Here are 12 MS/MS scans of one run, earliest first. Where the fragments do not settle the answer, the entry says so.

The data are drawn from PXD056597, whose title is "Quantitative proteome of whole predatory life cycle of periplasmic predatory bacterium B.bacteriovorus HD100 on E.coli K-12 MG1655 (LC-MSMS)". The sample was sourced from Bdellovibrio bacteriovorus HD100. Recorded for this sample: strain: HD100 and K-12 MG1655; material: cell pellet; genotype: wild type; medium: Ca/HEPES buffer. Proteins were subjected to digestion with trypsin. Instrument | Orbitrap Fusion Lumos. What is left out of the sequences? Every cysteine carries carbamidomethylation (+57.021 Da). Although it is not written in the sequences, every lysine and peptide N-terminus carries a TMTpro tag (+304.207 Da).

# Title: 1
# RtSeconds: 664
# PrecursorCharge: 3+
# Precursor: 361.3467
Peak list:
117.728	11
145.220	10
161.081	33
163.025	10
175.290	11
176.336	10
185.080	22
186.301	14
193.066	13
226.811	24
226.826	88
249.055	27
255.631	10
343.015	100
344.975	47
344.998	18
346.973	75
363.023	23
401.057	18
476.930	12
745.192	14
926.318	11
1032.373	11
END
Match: unassigned

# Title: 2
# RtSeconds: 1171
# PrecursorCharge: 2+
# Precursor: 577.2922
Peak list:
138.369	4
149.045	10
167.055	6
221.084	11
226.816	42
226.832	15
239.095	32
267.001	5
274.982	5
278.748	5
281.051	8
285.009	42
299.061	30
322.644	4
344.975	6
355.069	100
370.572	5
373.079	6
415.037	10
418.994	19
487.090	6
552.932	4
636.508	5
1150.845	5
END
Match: no reliable match

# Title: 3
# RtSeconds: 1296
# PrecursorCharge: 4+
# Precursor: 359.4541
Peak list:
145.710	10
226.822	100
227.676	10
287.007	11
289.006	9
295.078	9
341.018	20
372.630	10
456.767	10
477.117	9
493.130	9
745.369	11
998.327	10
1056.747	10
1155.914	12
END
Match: no confident match

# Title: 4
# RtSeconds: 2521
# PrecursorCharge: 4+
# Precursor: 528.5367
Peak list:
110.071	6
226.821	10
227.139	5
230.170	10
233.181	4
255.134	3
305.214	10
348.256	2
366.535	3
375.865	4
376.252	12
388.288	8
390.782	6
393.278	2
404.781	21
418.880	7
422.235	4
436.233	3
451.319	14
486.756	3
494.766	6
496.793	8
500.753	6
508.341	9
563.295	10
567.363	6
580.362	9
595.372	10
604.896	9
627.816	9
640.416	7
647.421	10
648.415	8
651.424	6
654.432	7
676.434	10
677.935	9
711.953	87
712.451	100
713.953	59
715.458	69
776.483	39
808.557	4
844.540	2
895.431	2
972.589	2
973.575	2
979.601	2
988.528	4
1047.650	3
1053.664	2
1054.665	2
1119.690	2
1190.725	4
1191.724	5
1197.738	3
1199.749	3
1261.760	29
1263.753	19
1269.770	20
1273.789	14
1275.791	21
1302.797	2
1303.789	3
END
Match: not identified

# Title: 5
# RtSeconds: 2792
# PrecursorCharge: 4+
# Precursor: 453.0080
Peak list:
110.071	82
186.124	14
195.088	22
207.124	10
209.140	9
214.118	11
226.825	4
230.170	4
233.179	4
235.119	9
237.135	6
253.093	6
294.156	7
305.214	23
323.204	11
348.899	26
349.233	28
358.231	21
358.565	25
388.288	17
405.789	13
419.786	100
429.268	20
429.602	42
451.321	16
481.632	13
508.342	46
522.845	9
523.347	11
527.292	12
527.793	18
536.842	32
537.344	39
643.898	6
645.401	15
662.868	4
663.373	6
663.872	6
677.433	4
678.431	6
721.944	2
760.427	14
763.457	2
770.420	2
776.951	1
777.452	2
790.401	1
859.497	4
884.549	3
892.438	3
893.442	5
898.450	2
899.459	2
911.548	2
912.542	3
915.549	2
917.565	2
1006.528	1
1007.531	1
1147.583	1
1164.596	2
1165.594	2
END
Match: unknown

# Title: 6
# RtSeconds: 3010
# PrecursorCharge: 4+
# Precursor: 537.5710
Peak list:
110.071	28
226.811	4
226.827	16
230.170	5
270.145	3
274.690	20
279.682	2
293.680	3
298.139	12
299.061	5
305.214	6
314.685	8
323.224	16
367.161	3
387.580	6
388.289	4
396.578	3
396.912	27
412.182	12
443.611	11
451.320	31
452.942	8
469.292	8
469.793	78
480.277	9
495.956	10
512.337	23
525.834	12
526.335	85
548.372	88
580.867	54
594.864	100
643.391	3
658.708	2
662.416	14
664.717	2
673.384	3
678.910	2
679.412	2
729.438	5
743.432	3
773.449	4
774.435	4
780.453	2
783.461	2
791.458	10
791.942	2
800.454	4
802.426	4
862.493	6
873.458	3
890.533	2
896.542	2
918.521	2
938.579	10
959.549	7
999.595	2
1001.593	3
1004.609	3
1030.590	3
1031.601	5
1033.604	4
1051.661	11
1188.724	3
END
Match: LTEALNSLIPENPK - moderate
Labelled peaks: 274.690 [y2^2+] | 305.214 [whole tag] | 451.320 [y1] | 548.372 [y2] | 662.416 [y3] | 773.449 [y4-H2O] | 774.435 [y4-NH3] | 791.458 [y4] | 1001.593 [y6]

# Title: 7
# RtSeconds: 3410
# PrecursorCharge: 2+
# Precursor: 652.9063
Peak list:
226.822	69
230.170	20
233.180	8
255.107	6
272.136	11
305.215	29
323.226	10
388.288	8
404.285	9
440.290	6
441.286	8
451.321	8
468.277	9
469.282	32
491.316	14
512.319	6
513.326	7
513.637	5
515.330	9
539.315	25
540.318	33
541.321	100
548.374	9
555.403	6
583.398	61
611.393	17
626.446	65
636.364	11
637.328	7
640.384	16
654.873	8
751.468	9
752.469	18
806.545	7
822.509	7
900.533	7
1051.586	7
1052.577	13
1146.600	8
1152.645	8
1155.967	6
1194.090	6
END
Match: unidentified

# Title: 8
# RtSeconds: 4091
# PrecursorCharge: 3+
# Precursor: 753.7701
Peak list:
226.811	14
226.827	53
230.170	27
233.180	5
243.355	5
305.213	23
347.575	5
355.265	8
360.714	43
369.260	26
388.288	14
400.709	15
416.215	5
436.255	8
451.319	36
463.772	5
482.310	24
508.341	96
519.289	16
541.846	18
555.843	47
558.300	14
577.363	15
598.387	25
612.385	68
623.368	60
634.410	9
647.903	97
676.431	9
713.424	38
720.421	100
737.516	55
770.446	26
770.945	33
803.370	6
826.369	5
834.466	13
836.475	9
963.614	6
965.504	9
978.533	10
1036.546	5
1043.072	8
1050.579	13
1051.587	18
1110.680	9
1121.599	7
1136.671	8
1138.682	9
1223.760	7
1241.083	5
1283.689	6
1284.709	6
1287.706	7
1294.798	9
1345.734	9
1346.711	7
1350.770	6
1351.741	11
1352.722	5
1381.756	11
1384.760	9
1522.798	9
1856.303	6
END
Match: unassigned

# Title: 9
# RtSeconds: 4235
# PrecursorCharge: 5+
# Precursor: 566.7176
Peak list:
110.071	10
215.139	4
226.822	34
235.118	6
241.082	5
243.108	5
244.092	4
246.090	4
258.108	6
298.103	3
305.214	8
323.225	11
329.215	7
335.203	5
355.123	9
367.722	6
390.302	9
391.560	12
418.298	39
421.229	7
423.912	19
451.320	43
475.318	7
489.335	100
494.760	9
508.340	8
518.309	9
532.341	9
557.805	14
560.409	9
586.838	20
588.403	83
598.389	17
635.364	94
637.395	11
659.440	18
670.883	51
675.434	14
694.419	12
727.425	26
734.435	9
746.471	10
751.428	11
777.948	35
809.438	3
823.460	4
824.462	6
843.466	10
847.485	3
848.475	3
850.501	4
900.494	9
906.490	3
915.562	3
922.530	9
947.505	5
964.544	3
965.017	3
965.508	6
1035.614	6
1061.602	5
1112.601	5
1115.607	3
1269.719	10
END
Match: no peptide assigned

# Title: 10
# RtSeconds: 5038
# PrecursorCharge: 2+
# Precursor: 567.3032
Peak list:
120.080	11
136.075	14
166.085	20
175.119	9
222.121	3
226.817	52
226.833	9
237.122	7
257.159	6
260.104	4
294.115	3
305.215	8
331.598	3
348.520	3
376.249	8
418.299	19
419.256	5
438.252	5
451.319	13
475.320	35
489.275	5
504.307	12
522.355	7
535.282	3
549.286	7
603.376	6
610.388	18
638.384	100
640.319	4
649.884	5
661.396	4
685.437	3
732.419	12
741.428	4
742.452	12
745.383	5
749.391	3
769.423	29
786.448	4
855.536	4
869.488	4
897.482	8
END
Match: no confident match

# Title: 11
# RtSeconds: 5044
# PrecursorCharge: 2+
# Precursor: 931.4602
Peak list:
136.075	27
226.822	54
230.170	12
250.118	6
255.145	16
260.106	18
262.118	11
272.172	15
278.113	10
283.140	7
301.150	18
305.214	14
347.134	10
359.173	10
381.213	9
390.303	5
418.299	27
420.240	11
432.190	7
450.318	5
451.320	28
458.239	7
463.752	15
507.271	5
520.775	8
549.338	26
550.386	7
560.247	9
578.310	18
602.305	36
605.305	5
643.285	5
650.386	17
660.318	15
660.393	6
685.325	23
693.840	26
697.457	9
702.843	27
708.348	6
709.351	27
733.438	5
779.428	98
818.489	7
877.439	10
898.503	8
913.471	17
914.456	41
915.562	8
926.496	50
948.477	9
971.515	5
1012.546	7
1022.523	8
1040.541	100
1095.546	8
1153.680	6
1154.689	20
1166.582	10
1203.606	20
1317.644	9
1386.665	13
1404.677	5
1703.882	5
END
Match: unknown

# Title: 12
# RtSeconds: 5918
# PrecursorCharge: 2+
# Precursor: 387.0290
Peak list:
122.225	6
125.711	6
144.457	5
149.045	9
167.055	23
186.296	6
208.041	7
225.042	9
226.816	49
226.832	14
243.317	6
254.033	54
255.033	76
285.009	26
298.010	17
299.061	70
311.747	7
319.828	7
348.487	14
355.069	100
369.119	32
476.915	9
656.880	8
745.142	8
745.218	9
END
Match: unassigned